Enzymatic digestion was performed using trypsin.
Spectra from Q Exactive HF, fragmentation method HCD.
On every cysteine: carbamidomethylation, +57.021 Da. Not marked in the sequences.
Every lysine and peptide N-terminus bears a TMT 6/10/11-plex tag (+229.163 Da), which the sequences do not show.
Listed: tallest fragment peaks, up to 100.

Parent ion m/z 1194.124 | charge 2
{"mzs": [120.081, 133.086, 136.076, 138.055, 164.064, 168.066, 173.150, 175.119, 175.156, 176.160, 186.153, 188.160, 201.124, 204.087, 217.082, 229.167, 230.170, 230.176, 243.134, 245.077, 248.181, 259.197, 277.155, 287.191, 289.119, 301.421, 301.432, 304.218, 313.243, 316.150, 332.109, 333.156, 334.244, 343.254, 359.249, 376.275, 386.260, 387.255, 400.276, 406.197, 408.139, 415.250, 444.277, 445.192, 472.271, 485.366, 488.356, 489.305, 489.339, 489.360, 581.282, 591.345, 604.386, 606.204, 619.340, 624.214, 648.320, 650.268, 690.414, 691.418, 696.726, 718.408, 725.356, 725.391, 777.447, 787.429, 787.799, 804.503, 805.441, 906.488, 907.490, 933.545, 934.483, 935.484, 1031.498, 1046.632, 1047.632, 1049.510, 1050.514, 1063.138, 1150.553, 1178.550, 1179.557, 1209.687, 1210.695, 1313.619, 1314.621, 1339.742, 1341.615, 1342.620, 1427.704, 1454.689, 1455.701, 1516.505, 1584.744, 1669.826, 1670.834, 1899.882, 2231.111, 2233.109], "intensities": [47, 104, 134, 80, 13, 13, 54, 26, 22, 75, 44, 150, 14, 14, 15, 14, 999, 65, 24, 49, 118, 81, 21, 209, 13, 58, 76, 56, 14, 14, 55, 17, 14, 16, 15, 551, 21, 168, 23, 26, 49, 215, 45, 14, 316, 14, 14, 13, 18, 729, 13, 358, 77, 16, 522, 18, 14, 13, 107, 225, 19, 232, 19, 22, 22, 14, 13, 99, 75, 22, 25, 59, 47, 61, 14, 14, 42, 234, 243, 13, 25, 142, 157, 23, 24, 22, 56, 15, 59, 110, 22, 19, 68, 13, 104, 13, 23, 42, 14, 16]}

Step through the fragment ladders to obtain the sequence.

The precursor's neutral mass is 2386.233 Da, given m/z 1194.124 and charge 2+.

y series, C-terminal end first, starting from the mass of water plus a proton (19.018):
y1 376.275: +357.257 = K(+229.16)
y2 489.360: +113.085 = L/I
y3 604.386: +115.026 = D
y4 691.418: +87.032 = S
y5 804.503: +113.085 = L/I
y6 933.545: +129.042 = E
y7 1046.632: +113.087 = L/I
y8 1209.687: +163.055 = Y
y(n) 1669.826: +460.139 = a gap, left open
Intact peptide (MH+) less the final y ion: 717.41 = a gap, left open

b-ion series, N-terminus onward, starting at 1.007 (a proton):
b1 287.191: +286.184 = G with the terminal +229.16
b2 415.250: +128.059 = Q
b3 472.271: +57.021 = G
b4 619.340: +147.069 = F
b5 718.408: +99.068 = V
b6 805.441: +87.033 = S
b7 934.483: +129.042 = E
b8 1049.510: +115.027 = D
b9 1178.550: +129.040 = E
b10 1341.615: +163.065 = Y
b11 1454.689: +113.074 = L/I

GQGFVSEDEYLEISDIK, calculated mass 2386.231 Da, is the peptide that was matched. Note that the steps do not separate L from I.

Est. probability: 99%
Fragment matches:
ion	m/z
y1	376.275
y2	489.360
y3	604.386
y4	691.418
y5	804.503
y6	933.545
y7	1046.632
y8	1209.687
y12	1669.826
b1	287.191
b2	415.250
b3	472.271
b4	619.340
b5	718.408
b6	805.441
b7	934.483
b8	1049.510
b9	1178.550
b10	1341.615
b11	1454.689
y1-NH3	359.249
b6-H2O	787.429
b8-H2O	1031.498
a1	259.197
a2	387.255
a3	444.277
a4	591.345
a5	690.414
a6	777.447
a7	906.488
a9	1150.553
a10	1313.619
IS internal	201.124
SE internal	217.082
LE internal	243.134
ED internal	245.077
YL internal	277.155
VSE internal	316.150
SED internal	332.109
QGF internal	333.156
EYL internal	406.197
DEY internal	408.139
EISD internal	445.192
immonium F	120.081
immonium Y	136.076
whole tag	230.170
a7 iso1	907.490
b8 iso1	1050.514
b9 iso1	1179.557
y8 iso1	1210.695
y12 iso1	1670.834